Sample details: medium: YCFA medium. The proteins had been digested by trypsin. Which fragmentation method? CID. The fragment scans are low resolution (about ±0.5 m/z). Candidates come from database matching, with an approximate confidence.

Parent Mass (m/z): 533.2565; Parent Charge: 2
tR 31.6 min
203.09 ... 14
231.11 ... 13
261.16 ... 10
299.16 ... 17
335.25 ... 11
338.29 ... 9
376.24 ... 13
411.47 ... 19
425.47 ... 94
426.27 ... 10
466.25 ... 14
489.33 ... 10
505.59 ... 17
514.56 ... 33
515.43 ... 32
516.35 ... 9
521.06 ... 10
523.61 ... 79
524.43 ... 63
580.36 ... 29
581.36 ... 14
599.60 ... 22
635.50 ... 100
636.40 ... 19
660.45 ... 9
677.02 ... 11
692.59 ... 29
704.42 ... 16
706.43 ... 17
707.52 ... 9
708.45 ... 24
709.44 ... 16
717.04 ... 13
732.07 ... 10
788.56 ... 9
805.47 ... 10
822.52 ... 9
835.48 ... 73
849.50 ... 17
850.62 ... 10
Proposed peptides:
1. MVMNTLN[Deamidated]NK - very likely, 95%
Modified residues: deamidation on N7; Molecular formula: C43H76N12O15S2; Error: -0.9 ppm; Matched intensity: 17%; Bond coverage: 5 of 8; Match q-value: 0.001; Protein match: Formate--tetrahydrofolate ligase (fhs, A0A1M5PPP1); Species: Butyrivibrio fibrisolvens; Precursor neutral mass: 1064.498 Da
Labelled peaks:
261.16,y2
376.24,y3
489.33,y4
704.42,y6
835.48,y7
231.11,b2
805.47,b7
203.09,a2